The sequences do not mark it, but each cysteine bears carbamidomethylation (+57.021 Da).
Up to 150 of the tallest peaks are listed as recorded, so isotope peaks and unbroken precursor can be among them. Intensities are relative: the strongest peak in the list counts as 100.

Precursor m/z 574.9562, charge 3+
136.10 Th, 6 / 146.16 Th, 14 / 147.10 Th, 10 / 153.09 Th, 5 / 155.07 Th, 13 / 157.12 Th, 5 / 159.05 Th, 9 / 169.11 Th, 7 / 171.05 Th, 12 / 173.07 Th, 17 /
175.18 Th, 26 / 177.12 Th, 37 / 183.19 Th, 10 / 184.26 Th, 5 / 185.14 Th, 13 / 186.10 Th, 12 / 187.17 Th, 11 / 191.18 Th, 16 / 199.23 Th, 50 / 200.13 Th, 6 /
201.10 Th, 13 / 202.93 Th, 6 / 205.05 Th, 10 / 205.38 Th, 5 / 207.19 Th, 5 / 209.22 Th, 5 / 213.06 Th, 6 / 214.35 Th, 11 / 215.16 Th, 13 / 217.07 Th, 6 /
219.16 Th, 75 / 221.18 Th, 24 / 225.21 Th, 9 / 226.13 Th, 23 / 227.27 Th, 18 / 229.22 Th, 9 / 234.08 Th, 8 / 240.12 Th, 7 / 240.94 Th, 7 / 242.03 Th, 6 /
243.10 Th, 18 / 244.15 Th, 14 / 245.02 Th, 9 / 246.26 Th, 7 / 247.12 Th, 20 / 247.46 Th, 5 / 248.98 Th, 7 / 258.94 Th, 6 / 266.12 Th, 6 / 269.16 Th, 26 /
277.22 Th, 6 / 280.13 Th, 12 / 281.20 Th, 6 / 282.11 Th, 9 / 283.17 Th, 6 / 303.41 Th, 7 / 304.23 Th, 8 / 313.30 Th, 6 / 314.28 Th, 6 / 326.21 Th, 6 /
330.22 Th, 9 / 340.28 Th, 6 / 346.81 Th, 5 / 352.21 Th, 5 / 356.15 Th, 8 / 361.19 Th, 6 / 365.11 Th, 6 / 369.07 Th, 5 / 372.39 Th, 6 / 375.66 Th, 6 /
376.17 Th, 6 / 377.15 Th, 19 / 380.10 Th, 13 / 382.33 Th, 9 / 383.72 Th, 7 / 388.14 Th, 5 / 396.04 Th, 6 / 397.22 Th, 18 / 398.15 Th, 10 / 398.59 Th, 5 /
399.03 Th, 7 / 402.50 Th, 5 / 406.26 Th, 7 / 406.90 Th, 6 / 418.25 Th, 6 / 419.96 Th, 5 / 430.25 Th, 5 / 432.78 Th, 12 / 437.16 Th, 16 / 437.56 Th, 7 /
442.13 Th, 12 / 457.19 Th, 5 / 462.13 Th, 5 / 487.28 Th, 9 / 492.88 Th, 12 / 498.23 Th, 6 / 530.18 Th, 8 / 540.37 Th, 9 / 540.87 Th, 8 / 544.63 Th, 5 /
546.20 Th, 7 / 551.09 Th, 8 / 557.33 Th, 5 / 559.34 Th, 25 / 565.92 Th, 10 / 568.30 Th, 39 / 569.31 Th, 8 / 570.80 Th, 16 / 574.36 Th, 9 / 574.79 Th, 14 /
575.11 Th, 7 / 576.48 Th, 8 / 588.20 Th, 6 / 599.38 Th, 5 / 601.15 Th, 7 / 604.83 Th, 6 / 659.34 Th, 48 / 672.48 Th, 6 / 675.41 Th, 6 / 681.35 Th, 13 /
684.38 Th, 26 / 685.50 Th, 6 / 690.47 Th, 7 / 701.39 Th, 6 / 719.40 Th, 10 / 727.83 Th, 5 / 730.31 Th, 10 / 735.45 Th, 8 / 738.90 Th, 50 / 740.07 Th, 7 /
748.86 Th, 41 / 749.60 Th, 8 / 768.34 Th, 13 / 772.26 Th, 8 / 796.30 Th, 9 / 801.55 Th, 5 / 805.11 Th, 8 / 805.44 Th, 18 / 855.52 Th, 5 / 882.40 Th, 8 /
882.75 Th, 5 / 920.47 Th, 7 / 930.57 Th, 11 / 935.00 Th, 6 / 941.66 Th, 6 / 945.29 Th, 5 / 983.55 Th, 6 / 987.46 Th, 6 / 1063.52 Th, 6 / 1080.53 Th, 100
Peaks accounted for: 175.18 y1 +R, 437.16 y3 +FD, 568.30 y4 +M, 681.35 y5 +I, 768.34 y6 +S, 882.40 y7 +N, 983.55 y8 +T, 1080.53 y9 +P, 604.83 y10++ +K, 738.90 y13++ +PGN, 247.12 b2 +VF, 326.21 b3-H2O, 498.23 b5-NH3, 219.16 a2, 569.31 y4 isotope
Possible sequences:
  VFPGNKPTNSIMFDR | 99%
Modifications: none; Formula: C77H119N21O22S; Precursor mass error: -5.3 ppm; Cleavages seen: 10 of 14; Source protein: Glucose-6-phosphate isomerase (AB1Y20_002933, A0AB34JAH5); Residues: 477-491; Protein's organism: Prymnesium parvum; Neutral mass: 1721.847 Da

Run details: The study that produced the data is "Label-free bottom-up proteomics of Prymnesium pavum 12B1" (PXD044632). In terms of species, the sample is from Prymnesium parvum. Protease: trypsin. The peptide ions were fragmented by HCD; the mass spectrometer was Orbitrap Fusion. The fragment scans are low resolution (about ±0.5 m/z).